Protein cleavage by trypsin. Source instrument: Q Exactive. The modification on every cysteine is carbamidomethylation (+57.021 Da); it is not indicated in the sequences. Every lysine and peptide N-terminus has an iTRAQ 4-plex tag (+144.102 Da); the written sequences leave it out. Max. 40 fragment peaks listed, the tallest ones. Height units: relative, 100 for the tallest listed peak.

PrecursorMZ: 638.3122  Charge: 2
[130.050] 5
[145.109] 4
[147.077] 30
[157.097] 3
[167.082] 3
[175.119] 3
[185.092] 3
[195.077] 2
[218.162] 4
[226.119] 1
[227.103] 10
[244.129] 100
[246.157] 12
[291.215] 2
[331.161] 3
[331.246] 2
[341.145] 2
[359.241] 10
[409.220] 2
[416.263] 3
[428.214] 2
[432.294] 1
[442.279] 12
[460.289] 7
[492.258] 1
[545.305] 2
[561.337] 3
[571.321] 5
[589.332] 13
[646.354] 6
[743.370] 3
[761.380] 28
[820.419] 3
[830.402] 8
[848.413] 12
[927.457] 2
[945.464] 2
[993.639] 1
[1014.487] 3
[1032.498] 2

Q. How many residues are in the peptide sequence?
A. A total of 11 residues.

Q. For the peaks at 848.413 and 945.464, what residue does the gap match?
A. gap=97.051; residue=proline (P); residue mass=97.053

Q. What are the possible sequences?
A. TLTEGDSPSPQ
Assignment confidence: secure

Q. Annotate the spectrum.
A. 130.050 y1-NH3, 145.109 cleaved tag, 147.077 y1, 157.097 SP-CO internal, 167.082 SP-H2O internal, 185.092 SP internal, 218.162 a1, 226.119 y2-H2O, 227.103 y2-NH3, 244.129 y2, 246.157 b1, 331.161 y3, 331.246 a2, 359.241 b2, 428.214 y4, 432.294 a3, 442.279 b3-H2O, 460.289 b3, 561.337 a4, 571.321 b4-H2O, 589.332 b4, 646.354 b5, 743.370 b6-H2O, 761.380 b6, 820.419 a7, 830.402 b7-H2O, 848.413 b7, 927.457 b8-H2O, 945.464 b8, 1014.487 b9-H2O, 1032.498 b9

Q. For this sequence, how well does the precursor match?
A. The calculated m/z comes out at 638.3129, for an error of -1.1 ppm.

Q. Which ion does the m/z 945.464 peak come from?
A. For m/z 945.464, the assignment is b8: the first 8 residues (TLTEGDSP), charge 1+.

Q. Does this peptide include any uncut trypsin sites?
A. No, none.

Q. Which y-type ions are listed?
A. y1, y2, y3 and y4.